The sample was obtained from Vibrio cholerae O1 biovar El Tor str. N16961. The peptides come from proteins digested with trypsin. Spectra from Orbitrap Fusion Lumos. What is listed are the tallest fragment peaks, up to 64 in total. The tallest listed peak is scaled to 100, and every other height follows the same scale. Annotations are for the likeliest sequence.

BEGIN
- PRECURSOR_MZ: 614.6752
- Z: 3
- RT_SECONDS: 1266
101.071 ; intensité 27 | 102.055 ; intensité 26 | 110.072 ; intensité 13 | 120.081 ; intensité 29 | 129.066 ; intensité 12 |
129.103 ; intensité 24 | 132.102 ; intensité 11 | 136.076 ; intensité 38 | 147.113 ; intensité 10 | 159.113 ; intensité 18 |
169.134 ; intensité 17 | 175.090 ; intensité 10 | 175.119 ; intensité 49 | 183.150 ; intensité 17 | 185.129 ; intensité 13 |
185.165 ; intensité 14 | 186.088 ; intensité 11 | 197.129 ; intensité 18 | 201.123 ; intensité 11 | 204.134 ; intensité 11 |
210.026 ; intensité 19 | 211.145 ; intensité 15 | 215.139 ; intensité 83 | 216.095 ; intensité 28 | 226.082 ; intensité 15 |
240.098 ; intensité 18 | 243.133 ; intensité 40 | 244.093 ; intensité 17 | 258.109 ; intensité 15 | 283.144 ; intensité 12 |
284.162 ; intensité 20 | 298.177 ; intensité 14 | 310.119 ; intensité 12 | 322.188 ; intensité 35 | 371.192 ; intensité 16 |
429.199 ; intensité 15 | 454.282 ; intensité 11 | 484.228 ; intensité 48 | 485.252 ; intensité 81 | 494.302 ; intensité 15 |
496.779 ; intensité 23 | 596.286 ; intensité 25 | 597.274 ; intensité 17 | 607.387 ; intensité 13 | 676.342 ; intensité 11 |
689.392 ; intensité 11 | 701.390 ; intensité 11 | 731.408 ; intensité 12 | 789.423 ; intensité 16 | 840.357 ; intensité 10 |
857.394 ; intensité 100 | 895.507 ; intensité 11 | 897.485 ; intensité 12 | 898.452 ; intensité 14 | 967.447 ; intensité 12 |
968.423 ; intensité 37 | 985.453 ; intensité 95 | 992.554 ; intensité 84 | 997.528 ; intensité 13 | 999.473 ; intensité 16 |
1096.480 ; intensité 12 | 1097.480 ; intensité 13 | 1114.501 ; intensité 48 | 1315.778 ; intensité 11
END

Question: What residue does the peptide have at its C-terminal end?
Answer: Lysine, written K.

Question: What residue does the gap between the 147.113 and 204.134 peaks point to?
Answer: They sit 57.021 apart, and that matches glycine (G) (residue mass 57.021).

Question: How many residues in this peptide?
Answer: It has 17 residues.

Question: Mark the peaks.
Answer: y1 +K (147.11), y2 +G (204.13), y3^2+ +I (159.11), y4 +H (454.28), y8 (895.51), y9 +P (992.55), y9^2+ (496.78), y12 +PIL (1315.78), b2 +NE (244.09), y1-H2O (129.10), b2-H2O (226.08), a2 (216.10), immonium Q (101.07), immonium E (102.06), immonium H (110.07)

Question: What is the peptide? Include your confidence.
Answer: NEPVSPILPAQEIHIGK, 0.99